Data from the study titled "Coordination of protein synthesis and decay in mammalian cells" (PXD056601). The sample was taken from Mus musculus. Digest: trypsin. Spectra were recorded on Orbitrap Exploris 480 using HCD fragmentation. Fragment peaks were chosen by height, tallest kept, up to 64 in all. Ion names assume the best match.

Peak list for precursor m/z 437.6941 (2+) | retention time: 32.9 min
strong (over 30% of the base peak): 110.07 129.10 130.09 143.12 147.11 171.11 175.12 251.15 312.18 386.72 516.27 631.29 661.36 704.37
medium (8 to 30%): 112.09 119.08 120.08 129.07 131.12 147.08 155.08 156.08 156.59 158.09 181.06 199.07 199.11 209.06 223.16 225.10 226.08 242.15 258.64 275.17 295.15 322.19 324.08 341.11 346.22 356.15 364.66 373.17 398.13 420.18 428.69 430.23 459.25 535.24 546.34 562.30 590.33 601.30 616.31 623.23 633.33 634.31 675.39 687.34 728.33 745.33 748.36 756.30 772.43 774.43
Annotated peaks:
* 175.12 = y1
* 312.18 = y2
* 459.25 = y3
* 516.27 = y4
* 258.64 = y4++
* 631.29 = y5
* 745.33 = y6
* 373.17 = y6++
* 158.09 = y1-NH3
* 295.15 = y2-NH3
* 364.66 = y6-NH3++
* 226.08 = b2-H2O
* 341.11 = b3-H2O
* 398.13 = b4-H2O
* 428.69 = p-H2O++
* 110.07 = imm(H)
* 112.09 = imm(R-NH3)
* 120.08 = imm(F)
Best hit: ENDGFHR
Estimated confidence: 99%
Molecular formula: C36H51N13O13
Monoisotopic mass: 873.3729 Da
Precursor neutral mass: 873.374 Da